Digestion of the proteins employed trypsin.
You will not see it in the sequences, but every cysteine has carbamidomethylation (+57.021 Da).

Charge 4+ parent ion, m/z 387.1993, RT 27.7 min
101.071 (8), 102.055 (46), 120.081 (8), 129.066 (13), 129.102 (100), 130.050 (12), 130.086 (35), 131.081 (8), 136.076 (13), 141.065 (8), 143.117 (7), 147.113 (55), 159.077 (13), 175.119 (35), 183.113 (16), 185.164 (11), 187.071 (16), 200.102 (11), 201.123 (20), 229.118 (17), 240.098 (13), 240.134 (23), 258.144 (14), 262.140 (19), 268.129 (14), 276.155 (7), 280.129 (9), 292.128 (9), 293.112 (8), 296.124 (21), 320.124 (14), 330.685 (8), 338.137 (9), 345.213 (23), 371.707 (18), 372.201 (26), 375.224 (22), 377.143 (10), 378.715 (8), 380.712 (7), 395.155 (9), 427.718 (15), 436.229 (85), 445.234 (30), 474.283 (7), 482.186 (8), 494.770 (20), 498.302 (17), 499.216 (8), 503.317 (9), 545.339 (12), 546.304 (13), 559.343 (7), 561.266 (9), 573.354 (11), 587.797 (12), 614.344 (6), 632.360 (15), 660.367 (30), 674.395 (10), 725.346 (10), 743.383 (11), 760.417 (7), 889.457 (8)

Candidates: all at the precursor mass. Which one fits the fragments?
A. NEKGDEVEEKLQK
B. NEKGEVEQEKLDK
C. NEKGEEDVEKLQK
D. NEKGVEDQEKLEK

Selected: B, NEKGEVEQEKLDK. Tally of matched b and y ions: 2 for A, 11 for B, 3 for C and 5 for D.

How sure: 99%
Fragment matches: 101.071 = Imm-Q, 102.055 = Imm-E, 129.102 = y1-H2O+, 130.086 = y1-NH3+, 147.113 = y1+, 262.140 = y2+, 371.707 = y6-H2O++, 372.201 = y6-NH3++, 375.224 = y3+, 380.712 = y6++, 436.229 = y7-H2O++, 445.234 = y7++, 494.770 = y8++, 503.317 = y4+, 587.797 = y10++, 614.344 = y5-H2O+, 632.360 = y5+, 743.383 = y6-NH3+, 760.417 = y6+, 889.457 = y7+